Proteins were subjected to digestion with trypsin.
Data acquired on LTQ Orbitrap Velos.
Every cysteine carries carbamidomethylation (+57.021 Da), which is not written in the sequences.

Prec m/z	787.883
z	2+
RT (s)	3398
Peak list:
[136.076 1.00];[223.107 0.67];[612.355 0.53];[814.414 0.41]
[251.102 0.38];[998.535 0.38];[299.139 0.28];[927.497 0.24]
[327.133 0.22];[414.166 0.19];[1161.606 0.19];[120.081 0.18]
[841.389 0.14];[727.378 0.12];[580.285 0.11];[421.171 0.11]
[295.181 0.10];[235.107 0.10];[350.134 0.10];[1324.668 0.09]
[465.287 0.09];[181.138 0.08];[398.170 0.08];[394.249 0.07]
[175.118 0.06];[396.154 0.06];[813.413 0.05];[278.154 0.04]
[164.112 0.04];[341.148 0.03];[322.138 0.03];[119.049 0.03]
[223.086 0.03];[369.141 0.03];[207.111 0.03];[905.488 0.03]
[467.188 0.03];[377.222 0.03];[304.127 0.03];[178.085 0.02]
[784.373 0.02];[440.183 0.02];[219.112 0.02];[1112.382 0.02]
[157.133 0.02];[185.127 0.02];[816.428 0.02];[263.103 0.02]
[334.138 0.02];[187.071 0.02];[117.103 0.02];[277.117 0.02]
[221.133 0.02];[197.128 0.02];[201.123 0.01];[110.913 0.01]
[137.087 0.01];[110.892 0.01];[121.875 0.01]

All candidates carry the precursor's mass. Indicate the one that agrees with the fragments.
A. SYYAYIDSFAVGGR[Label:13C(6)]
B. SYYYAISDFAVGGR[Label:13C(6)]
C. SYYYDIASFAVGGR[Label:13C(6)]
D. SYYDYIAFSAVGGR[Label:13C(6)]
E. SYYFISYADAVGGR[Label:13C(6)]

SYYYAISDFAVGGR[Label:13C(6)], candidate B. The counts of b and y ions that match are 11 for A, 13 for B, 10 for C, 8 for D and 9 for E.

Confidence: 0.99
What each peak is: 120.08 immonium F | 136.08 immonium Y | 157.13 internal-AI-CO | 164.11 y1-NH3+ | 181.14 y1+ | 185.13 internal-AI | 201.12 internal-IS | 207.11 internal-YA-CO | 219.11 internal-FA | 221.13 y2-NH3+ | 223.11 a2+ | 235.11 internal-YA | 251.10 b2+ | 263.10 internal-DF | 278.15 y3-NH3+ | 295.18 y3+ | 299.14 internal-YY-CO | 327.13 internal-YY | 334.14 internal-DFA | 350.13 internal-SDF | 377.22 y4-NH3+ | 394.25 y4+ | 396.15 b3-H2O+ | 398.17 internal-YYA | 414.17 b3+ | 421.17 internal-SDFA | 465.29 y5+ | 612.36 y6+ | 727.38 y7+ | 814.41 y8+ | 927.50 y9+ | 998.54 y10+ | 1161.61 y11+ | 1324.67 y12+